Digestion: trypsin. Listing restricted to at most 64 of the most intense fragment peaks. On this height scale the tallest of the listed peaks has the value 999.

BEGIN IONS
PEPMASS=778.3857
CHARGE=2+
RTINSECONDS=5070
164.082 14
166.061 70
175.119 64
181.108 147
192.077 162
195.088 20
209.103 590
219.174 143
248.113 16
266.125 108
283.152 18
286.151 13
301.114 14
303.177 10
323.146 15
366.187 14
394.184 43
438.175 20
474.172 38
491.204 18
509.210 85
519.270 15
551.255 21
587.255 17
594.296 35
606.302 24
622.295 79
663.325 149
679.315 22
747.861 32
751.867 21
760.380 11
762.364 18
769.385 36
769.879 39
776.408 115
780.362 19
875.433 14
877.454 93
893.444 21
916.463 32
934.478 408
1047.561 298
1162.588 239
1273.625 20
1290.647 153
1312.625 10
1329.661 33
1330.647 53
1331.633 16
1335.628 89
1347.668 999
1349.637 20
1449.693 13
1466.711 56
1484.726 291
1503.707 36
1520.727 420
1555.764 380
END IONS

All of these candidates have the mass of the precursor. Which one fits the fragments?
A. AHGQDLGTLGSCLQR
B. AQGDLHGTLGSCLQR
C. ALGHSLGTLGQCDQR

Pick A, AHGQDLGTLGSCLQR.

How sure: confident
Peak identities:
| m/z | ion |
|---|---|
| 175.12 | y1 |
| 181.11 | a2 |
| 195.09 | HG internal |
| 209.10 | b2 |
| 248.11 | b3-H2O |
| 266.13 | b3 |
| 286.15 | y2-NH3 |
| 301.11 | GQD internal |
| 303.18 | y2 |
| 323.15 | HGQ internal |
| 366.19 | a4 |
| 394.18 | b4 |
| 438.18 | HGQD internal |
| 491.20 | b5-H2O |
| 509.21 | b5 |
| 519.27 | y4 |
| 594.30 | a6 |
| 606.30 | y5 |
| 622.30 | b6 |
| 663.33 | y6 |
| 679.32 | b7 |
| 769.39 | parent-H2O^2 |
| 769.88 | parent-NH3^2 |
| 776.41 | y7 |
| 780.36 | b8 |
| 875.43 | b9-H2O |
| 877.45 | y8 |
| 893.44 | b9 |
| 916.46 | y9-H2O |
| 934.48 | y9 |
| 1047.56 | y10 |
| 1162.59 | y11 |
| 1273.63 | y12-NH3 |
| 1290.65 | y12 |
| 1329.66 | y13-H2O |
| 1330.65 | y13-NH3 |
| 1347.67 | y13 |
| 1466.71 | y14-H2O |
| 1484.73 | y14 |
| 1555.76 | parent |